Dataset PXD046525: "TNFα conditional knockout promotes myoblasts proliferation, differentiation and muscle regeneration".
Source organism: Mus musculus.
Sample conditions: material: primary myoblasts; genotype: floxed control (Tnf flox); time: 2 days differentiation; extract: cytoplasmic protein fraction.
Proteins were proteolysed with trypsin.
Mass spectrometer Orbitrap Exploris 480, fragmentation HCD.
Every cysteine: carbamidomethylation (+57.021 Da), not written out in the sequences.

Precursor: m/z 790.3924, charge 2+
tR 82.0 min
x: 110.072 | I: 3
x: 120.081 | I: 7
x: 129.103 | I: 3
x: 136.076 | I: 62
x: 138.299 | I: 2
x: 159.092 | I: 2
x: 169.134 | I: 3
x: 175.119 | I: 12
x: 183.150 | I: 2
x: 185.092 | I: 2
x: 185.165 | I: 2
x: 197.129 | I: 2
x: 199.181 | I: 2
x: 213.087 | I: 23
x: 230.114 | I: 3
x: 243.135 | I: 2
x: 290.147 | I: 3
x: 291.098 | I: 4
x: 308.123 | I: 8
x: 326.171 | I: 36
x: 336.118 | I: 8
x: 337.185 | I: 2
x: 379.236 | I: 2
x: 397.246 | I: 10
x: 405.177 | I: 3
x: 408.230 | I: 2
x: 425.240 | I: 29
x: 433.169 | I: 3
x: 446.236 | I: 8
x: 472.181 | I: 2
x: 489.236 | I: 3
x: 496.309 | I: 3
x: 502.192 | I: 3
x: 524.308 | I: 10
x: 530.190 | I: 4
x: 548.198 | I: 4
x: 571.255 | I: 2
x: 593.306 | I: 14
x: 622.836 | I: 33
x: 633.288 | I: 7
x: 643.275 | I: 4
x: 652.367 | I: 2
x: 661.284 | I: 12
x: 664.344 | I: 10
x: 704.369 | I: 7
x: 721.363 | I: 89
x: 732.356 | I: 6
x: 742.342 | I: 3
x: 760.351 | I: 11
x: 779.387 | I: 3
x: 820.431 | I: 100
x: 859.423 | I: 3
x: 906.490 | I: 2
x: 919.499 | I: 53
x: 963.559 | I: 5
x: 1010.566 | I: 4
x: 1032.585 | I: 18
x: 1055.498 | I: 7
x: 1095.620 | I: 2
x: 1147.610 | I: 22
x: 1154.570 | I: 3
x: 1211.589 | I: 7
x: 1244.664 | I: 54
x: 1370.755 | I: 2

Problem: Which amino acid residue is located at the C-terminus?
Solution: It is arginine (R).

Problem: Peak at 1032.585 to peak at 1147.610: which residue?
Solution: Gap of 115.025 observed, consistent with residue mass 115.027 for aspartate (D).

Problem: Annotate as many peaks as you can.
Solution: 175.12 = y1, 290.15 = y2, 446.24 = y4, 593.31 = y5, 664.34 = y6, 721.36 = y7, 820.43 = y8, 919.50 = y9, 1032.59 = y10, 1147.61 = y11, 1244.66 = y12, 622.84 = y12++, 704.37 = y13++, 336.12 = b3, 433.17 = b4, 548.20 = b5, 661.28 = b6, 760.35 = b7, 859.42 = b8, 530.19 = b5-H2O, 643.28 = b6-H2O, 742.34 = b7-H2O, 308.12 = a3, 405.18 = a4, 633.29 = a6, 732.36 = a7, 185.09 = PD-CO internal, 213.09 = PD internal, 326.17 = PDL internal, 425.24 = PDLV internal, 489.24 = YPDL internal, 524.31 = PDLVV internal, 120.08 = F immonium, 136.08 = Y immonium

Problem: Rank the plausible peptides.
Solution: N[Deamidated]GYPDLVVGAFGVDR
Estimated probability: 0.99

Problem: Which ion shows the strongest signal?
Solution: The identity of the m/z 820.431 peak is y8: the last 8 residues (VGAFGVDR), charge 1+.

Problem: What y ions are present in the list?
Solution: y1, y2, y4, y5, y6, y7, y8, y9, y10, y11, y12 and y13.

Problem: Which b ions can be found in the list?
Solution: b3, b4, b5, b6, b7 and b8.

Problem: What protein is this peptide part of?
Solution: Integrin alpha-V (Itgav, P43406), residues 447 to 461.